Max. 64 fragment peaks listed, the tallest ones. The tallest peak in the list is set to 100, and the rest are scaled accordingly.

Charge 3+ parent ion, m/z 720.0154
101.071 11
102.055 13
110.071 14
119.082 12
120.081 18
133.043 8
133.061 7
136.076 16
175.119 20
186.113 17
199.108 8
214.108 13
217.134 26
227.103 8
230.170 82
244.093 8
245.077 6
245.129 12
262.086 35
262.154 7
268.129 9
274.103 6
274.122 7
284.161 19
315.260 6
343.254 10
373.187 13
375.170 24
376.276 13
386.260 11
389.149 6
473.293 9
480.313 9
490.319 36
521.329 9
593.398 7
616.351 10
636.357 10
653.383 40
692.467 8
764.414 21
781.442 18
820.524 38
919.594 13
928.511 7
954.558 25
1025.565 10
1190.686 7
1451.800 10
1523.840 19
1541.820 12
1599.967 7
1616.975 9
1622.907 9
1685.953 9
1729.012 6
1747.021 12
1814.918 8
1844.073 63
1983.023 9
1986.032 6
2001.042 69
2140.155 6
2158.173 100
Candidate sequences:
#1 TC(+57.02)LLNETGDEPFQYK(+229.16)N | 99%
Chemical formula: C91[13C]4H145N22[15N]O32S
Share of listed intensity explained: 35%
Protein: Glutamine synthetase (GLUL, P15104)
Taxon: Homo sapiens
Residues whose order the peaks leave open: T1-C2, L4-E10
Assignments:
ion	m/z
immonium Q	101.071
immonium E	102.055
immonium F	120.081
immonium C(cam)	133.043
y(1)+	133.061
immonium Y	136.076
intact tag	230.170
b(2)+	262.086
internal TGD	274.103
internal PFQ	373.187
b(3)+	375.170
y(2)-NH3+	473.293
y(2)+	490.319
y(3)-NH3+	636.357
y(3)+	653.383
y(4)-NH3+	764.414
y(4)+	781.442
y(5)+	928.511
y(6)+	1025.565

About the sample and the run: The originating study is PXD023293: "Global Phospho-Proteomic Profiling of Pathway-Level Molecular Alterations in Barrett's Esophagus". Species of origin: Homo sapiens. Sample details: material: esophageal biopsy; multiplexed: Barrett's esophagus, paired adjacent normal and non-Barrett's control biopsies. Proteins were cut into peptides with trypsin. Analysis was carried out on Q Exactive HF-X. Multiply charged fragments may be listed at their singly charged m/z, since the data were charge-deconvoluted.